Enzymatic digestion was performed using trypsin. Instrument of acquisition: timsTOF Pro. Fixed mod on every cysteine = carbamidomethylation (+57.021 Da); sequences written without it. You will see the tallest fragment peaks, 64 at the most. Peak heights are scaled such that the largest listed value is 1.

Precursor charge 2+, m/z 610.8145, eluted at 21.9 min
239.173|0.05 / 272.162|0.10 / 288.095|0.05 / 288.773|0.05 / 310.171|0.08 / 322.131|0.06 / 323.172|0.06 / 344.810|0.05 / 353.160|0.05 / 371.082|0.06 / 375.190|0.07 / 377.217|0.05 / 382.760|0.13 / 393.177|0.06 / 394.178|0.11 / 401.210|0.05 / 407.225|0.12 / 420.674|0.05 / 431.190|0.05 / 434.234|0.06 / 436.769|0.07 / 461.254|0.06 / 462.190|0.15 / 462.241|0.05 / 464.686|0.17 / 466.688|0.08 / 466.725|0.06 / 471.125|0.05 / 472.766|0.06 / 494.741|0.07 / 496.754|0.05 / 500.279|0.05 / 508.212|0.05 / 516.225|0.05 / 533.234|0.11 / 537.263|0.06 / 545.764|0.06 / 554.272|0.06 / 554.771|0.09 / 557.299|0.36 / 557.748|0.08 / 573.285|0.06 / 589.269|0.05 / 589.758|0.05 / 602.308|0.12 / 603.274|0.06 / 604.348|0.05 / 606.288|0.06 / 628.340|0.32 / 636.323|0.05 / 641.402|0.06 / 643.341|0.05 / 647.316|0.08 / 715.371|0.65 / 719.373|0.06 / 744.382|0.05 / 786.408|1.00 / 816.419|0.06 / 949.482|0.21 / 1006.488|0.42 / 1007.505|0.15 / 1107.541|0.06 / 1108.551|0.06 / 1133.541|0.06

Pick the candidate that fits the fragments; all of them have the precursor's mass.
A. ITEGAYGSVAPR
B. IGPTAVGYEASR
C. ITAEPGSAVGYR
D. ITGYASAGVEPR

Selected: D, ITGYASAGVEPR.

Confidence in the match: near certain
Assignments:
272.16,b3
393.18,TGYA internal
401.21,y3
466.73,y9-NH3++
494.74,y10-H2O++
500.28,y4
545.76,y11-NH3++
554.27,y11++
557.30,y5
602.31,precursor-NH3++
628.34,y6
715.37,y7
786.41,y8
949.48,b10
1006.49,y10
1107.54,y11
1108.55,y11 iso1